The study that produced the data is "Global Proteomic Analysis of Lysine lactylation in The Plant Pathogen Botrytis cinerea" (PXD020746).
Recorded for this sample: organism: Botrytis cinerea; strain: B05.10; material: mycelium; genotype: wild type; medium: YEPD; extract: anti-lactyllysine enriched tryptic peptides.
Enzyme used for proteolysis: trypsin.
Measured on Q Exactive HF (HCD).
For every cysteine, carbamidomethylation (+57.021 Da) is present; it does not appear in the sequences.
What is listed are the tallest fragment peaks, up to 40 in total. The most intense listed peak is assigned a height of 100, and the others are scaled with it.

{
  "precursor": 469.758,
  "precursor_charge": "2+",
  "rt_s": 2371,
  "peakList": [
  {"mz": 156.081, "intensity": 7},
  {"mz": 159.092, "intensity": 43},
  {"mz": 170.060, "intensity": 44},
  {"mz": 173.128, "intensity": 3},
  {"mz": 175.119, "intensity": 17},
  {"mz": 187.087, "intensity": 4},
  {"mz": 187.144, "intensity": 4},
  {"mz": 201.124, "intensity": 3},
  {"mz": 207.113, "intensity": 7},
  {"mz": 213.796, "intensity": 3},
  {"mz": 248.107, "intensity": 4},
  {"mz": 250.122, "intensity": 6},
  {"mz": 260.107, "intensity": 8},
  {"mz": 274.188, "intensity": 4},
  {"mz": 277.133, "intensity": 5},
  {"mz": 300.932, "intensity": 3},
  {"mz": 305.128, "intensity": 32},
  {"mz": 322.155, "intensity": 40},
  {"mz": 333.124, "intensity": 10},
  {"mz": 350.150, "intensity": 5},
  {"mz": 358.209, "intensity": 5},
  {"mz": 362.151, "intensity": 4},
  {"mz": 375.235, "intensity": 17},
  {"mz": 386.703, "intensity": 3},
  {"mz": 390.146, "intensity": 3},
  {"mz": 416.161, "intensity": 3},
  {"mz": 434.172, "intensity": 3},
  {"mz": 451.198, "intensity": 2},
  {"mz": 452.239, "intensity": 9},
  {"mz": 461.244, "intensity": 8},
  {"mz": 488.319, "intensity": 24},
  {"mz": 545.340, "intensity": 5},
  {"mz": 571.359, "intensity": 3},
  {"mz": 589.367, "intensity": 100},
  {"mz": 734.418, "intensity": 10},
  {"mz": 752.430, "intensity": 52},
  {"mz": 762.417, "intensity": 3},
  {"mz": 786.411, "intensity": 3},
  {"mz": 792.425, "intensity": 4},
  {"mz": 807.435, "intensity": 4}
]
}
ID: WYTITVR
Certainty: 0.99
Mods: none
Calculated monoisotopic mass: 937.5022 Da
Bonds covered: 6 of 6
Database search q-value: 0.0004
Measured neutral mass: 937.501 Da
Order taken from the database: none
Matched peaks:
* 159.09 = imm. W
* 173.13 = int(TV-CO)
* 175.12 = y1
* 201.12 = int(TV)
* 274.19 = y2
* 322.16 = a2
* 350.15 = b2
* 358.21 = y3-NH3
* 375.24 = y3
* 451.20 = b3
* 461.24 = p-NH3²⁺
* 488.32 = y4
* 571.36 = y5-H2O
* 589.37 = y5
* 734.42 = y6-H2O
* 752.43 = y6